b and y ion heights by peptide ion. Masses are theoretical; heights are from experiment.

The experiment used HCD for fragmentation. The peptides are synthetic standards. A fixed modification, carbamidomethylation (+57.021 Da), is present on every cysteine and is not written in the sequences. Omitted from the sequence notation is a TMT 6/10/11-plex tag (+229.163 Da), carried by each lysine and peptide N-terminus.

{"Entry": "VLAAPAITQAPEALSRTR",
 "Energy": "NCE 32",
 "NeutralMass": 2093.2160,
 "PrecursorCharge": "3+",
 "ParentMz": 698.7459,
 "MZ": [175.119, 216.638, 260.154, 276.167, 316.696, 329.239, 352.214, 442.323, 465.262, 500.780, 513.360, 519.300, 564.810, 584.397, 615.333, 632.384, 671.875, 703.421, 752.487, 755.920, 791.439, 826.958, 832.464, 865.571, 883.500, 910.036, 929.516, 960.559, 966.619, 1000.553, 1094.677, 1128.612, 1165.714, 1229.660],
 "h": [27, 2, 3, 10, 3, 66, 71, 29, 90, 32, 31, 5, 15, 100, 27, 5, 8, 6, 82, 39, 18, 32, 3, 33, 67, 5, 49, 10, 12, 12, 5, 4, 9, 3],
 "ann": ["y1", "y3^2", "y4^2", "y2", "y5^2", "b1", "y6^2", "b2", "y8^2", "y9^2", "b3", "y4", "y10^2", "b4", "y11^2", "y5", "y12^2", "y6", "b6", "y14^2", "y15^2", "y16^2", "y7", "b7", "y17^2", "b16^2", "y8", "b17^2", "b8", "y9", "b9", "y10", "b10", "y11"]}

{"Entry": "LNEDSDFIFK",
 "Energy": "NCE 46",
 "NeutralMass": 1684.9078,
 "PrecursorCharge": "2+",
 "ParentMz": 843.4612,
 "MZ": [343.254, 376.276, 457.297, 523.344, 586.340, 636.428, 701.367, 783.497, 788.399, 898.524, 903.426, 985.556, 1050.494, 1163.578],
 "h": [81, 67, 47, 55, 25, 11, 55, 10, 10, 1, 100, 2, 10, 1],
 "ann": ["b1", "y1", "b2", "y2", "b3", "y3", "b4", "y4", "b5", "y5", "b6", "y6", "b7", "b8"]}

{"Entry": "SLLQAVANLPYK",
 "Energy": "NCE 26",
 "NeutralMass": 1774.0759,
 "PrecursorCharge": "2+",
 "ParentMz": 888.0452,
 "MZ": [317.202, 376.276, 430.286, 539.339, 543.370, 636.392, 671.429, 742.466, 749.476, 841.534, 863.519, 912.572, 934.556, 1026.615, 1033.624, 1104.661, 1139.699, 1232.720, 1345.804, 1399.815, 1458.888],
 "h": [9, 22, 16, 2, 32, 100, 27, 30, 18, 48, 25, 27, 48, 25, 21, 23, 66, 19, 11, 9, 4],
 "ann": ["b1", "y1", "b2", "y2", "b3", "y3", "b4", "b5", "y4", "b6", "y5", "b7", "y6", "b8", "y7", "y8", "b9", "y9", "y10", "b11", "y11"]}

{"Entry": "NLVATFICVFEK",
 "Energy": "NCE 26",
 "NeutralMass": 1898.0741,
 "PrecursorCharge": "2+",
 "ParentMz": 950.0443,
 "MZ": [344.213, 376.276, 457.297, 505.318, 556.366, 627.403, 652.387, 728.450, 751.455, 875.519, 911.486, 988.603, 1024.570, 1148.634, 1171.638, 1247.702, 1272.686, 1343.723, 1394.770, 1442.792, 1555.876],
 "h": [34, 50, 57, 22, 100, 58, 34, 44, 18, 33, 52, 41, 38, 15, 36, 22, 52, 87, 13, 39, 19],
 "ann": ["b1", "y1", "b2", "y2", "b3", "b4", "y3", "b5", "y4", "b6", "y5", "b7", "y6", "b8", "y7", "b9", "y8", "y9", "b10", "y10", "y11"]}

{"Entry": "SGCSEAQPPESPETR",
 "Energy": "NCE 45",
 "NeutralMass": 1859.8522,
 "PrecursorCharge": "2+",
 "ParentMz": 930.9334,
 "MZ": [175.119, 276.167, 317.202, 374.224, 405.209, 502.262, 534.254, 589.294, 621.286, 718.337, 750.329, 815.389, 821.366, 912.442, 949.425, 1040.501, 1111.538, 1327.612, 1487.643],
 "h": [52, 74, 30, 19, 2, 26, 34, 42, 32, 4, 100, 13, 44, 36, 29, 2, 11, 3, 2],
 "ann": ["y1", "y2", "b1", "b2", "y3", "y4", "b3", "y5", "b4", "y6", "b5", "y7", "b6", "y8", "b7", "y9", "y10", "y12", "y13"]}